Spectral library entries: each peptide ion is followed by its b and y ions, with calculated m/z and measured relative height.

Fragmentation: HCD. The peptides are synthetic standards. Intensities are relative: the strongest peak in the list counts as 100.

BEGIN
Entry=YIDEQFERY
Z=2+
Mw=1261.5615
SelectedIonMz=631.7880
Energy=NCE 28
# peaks
277.1547 12 b2
338.1823 4 y2
392.1816 7 b3
467.2249 4 y3
521.2242 1 b4
614.2933 12 y4
742.3519 12 y5
871.3945 16 y6
986.4214 100 y7
1099.5055 9 y8
END

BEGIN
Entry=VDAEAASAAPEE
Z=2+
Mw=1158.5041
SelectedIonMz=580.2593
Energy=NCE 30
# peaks
148.0604 18 y1
215.1026 6 b2
277.1030 7 y2
286.1397 5 b3
374.1558 100 y3
415.1823 3 b4
445.1929 11 y4
486.2195 4 b5
557.2566 6 b6
603.2620 3 y6
644.2886 3 b7
674.2991 1 y7
715.3257 7 b8
786.3629 5 b9
END

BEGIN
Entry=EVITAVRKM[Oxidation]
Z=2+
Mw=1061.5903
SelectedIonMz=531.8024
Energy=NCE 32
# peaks
166.0532 8 y1
229.1183 54 b2
294.1482 4 y2
310.6811 4 y5++
342.2024 5 b3
361.2049 25 y6++
417.7469 35 y7++
443.2500 2 b4
450.2493 9 y3
467.2811 6 y8++
514.2871 3 b5
549.3177 23 y4
620.3549 45 y5
721.4025 100 y6
769.4567 2 b7
834.4866 48 y7
897.5516 3 b8
END